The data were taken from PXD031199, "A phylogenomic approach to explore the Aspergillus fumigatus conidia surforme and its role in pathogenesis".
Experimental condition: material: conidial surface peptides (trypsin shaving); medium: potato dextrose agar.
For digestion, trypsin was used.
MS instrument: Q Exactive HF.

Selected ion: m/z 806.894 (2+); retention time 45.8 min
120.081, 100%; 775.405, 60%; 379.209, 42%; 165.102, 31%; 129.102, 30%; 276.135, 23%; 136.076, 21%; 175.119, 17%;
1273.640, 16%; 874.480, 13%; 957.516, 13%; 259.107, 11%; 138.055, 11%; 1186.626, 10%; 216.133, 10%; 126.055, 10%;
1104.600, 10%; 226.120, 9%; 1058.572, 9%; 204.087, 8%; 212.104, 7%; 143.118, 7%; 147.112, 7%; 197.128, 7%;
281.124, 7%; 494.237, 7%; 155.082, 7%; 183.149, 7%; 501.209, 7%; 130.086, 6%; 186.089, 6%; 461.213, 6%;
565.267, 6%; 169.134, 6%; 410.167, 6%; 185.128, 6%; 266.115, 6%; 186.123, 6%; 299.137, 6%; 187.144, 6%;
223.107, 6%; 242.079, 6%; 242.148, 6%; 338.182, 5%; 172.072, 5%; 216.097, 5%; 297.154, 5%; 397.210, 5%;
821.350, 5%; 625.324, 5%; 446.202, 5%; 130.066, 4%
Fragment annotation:
ion	m/z
y1	175.119
y3	379.209
y4	494.237
y7	775.405
y8	874.480
b2	276.135
y9-CH4SO	957.516
y12-CH4SO	1186.626
b2-NH3	259.107
b8-NH3	821.350
int(VP-CO)	169.134
int(LA)	185.128
int(VP)	197.128
int(QS)	216.097
int(PLAD)	397.210
Imm-F	120.081
Proposed sequence: FQSGATM[Oxidation]VPLADFGR
Probability: 99%
Formula: C71H109N19O22S
Calculated monoisotopic mass: 1611.7715 Da
Cleavages seen: 6 of 14
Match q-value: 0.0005
Source protein: Aspergillopepsin, putaitve (AFUA_7G01200, Q4WAG2)
Residues: 214-228
Observed mass: 1611.773 Da
Peptide ends: one end was not made by the enzyme
Residues the ladder does not order: F1-Q2, S3-M7, P9-A11, F13-G14